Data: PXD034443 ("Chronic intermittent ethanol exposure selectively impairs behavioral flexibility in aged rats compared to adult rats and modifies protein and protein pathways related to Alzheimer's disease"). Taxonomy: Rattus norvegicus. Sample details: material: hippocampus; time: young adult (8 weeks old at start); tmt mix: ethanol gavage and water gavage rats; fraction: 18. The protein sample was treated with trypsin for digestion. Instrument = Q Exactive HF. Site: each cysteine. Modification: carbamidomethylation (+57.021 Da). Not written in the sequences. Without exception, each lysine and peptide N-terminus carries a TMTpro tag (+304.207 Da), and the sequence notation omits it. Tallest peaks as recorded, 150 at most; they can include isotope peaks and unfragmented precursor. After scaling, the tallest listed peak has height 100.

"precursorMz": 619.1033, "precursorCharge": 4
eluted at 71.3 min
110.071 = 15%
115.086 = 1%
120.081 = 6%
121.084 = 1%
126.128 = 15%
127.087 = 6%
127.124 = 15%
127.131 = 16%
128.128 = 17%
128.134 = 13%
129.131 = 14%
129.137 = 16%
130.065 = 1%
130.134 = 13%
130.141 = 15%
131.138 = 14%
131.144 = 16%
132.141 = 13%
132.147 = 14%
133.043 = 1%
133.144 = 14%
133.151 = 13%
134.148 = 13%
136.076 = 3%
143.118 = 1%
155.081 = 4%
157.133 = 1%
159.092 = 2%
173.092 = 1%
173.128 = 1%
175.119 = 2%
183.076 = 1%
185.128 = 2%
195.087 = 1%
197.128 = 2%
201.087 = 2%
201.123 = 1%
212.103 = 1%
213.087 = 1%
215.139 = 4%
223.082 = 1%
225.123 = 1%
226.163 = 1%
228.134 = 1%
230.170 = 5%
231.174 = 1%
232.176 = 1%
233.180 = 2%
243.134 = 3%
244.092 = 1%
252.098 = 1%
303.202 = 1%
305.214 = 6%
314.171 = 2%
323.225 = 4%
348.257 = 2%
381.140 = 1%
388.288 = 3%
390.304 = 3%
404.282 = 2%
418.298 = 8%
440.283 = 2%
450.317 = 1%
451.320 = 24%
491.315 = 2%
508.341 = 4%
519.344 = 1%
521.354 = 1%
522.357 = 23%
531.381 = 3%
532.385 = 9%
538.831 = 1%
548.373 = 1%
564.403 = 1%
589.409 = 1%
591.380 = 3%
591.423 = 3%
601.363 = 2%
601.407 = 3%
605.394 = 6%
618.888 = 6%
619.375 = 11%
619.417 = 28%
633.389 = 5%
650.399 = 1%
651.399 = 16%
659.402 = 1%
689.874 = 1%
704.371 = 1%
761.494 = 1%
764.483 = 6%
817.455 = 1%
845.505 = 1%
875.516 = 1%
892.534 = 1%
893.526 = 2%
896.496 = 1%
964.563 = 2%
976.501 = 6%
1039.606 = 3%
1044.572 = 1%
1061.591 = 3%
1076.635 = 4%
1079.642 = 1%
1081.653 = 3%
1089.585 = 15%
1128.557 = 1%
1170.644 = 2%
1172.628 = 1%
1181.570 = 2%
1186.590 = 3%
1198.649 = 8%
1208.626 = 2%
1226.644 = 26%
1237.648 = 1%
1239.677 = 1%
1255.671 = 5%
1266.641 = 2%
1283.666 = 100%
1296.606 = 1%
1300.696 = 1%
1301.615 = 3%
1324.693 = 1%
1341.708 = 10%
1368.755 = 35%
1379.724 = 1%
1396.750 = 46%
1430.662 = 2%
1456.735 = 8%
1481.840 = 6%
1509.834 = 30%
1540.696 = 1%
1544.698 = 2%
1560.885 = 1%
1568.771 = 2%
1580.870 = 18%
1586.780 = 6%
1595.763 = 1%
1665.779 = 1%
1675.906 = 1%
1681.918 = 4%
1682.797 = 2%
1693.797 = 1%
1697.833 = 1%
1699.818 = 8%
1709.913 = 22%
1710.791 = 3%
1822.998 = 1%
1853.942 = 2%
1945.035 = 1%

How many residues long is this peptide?
It has 16 residues.

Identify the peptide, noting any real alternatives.
QREEELHGILAELEAK
Assignment confidence: almost certain

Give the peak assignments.
1283.666 = b8; 1396.750 = b9; 1368.755 = a9; 1509.834 = b10; 1226.644 = b7; 451.320 = y1; 522.357 = y2; 1709.913 = b12; 1580.870 = b11; 128.128 = reporter; 129.137 = reporter; 127.131 = reporter; 651.399 = y3; 131.144 = reporter; 130.141 = reporter; 1089.585 = b6; 126.128 = reporter; 127.124 = reporter; 110.071 = imm H; 131.138 = reporter; 132.147 = reporter; 129.131 = reporter; 133.144 = reporter; 128.134 = reporter; 130.134 = reporter; 133.151 = reporter; 132.141 = reporter; 134.148 = reporter; 1198.649 = a7; 976.501 = b5; 305.214 = whole tag; 1481.840 = a10; 764.483 = y4; 1255.671 = a8; 633.389 = y3-H2O; 215.139 = int EL-CO; 1681.918 = a12; 243.134 = int EL; 1061.591 = a6; 893.526 = y5; 201.087 = int AE; 964.563 = y6; 1208.626 = b7-H2O; 1266.641 = b8-NH3; 185.128 = int LA; 314.171 = int LAE; 157.133 = int LA-CO; 875.516 = y5-H2O; 226.163 = y1 2+; 173.092 = int AE-CO; 195.087 = int HG; 1379.724 = b9-NH3; 183.076 = int AE-H2O; 1822.998 = b13; 225.123 = int EL-H2O; 689.874 = b9-H2O 2+

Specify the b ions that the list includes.
b5, b6, b7, b8, b9, b10, b11, b12 and b13.